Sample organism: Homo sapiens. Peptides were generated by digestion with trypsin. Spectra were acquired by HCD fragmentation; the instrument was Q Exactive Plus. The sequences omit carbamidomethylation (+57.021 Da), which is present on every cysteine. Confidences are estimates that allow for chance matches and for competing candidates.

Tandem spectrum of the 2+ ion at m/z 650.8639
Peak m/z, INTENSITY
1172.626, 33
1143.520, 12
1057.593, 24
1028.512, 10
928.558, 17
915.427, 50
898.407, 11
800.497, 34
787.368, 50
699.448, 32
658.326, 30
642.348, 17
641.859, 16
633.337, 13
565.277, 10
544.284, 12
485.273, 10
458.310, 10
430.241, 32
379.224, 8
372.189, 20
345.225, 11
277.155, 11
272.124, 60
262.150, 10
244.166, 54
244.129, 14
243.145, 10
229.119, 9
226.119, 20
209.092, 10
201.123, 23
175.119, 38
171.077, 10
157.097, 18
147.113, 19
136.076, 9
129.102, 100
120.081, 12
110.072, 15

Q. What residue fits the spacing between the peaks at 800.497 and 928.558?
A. Taking the difference yields 128.061, in agreement with glutamine (Q), residue mass 128.059.

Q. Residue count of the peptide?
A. It has 12 residues.

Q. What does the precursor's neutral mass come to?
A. By the relation M = (m/z − 1.00728) × 2, M is 1299.713 Da.

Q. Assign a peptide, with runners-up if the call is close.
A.
  KDEQTGAIIVAR (prob. 0.99)

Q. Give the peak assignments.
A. {"175.12": "y1", "226.12": "b2-H2O", "244.13": "b2", "345.23": "y3", "458.31": "y4", "641.86": "precursor-H2O(2+)", "642.35": "precursor-NH3(2+)", "699.45": "y7", "800.50": "y8", "928.56": "y9", "1057.59": "y10", "1172.63": "y11"}
Likely co-fragmented peptide: GVDLQENNPASR [z=2] - b2 157.10, y2 262.15, b3 272.12, y4 430.24, y5 544.28, y6 658.33, y7 787.37, y8 915.43, y9 1028.51